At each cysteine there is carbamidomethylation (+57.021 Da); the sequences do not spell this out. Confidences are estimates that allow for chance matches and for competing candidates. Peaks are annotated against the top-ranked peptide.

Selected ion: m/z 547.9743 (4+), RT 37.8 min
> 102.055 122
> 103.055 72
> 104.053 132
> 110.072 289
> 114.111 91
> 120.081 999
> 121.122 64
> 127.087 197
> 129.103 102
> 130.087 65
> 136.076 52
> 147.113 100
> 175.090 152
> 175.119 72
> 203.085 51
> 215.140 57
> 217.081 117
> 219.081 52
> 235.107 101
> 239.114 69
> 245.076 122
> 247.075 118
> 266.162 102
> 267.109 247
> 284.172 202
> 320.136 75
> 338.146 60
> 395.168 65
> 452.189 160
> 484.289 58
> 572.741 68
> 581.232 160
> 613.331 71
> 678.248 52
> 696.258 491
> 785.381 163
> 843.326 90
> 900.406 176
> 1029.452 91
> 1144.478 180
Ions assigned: 102.055 is Imm-E; 104.053 is Imm-M; 110.072 is Imm-H; 120.081 is Imm-F; 129.103 is y1-H2O; 130.087 is y1-NH3; 147.113 is y1; 175.090 is int. AM-CO; 203.085 is int. AM; 217.081 is int. ES; 219.081 is int. MD-CO; 239.114 is a2; 245.076 is int. ED; 247.075 is int. MD; 266.162 is y2-H2O; 267.109 is b2; 284.172 is y2; 320.136 is b3-H2O; 338.146 is b3; 395.168 is b4; 452.189 is b5; 484.289 is y4; 572.741 is y10++; 581.232 is b6; 613.331 is y5; 678.248 is b7-H2O; 696.258 is b7; 785.381 is y7; 843.326 is b8; 900.406 is y8; 1029.452 is y9; 1144.478 is y10
Suggested sequence: HEAGGEDFAMDEDGDESIHK - high
Chemical formula: C89H129N25O38S
Calculated mass: 2187.8651 Da
Explained intensity: 88%
Protein's organism: Homo sapiens
Order not shown by the fragments: H1-E2, A9-M10, G14-D15, S17-I18

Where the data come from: Species of origin: Homo sapiens. Sample details: material: kidney tissue; method: LC-MS/MS, Q Exactive HF. MS2 fragmentation method: HCD.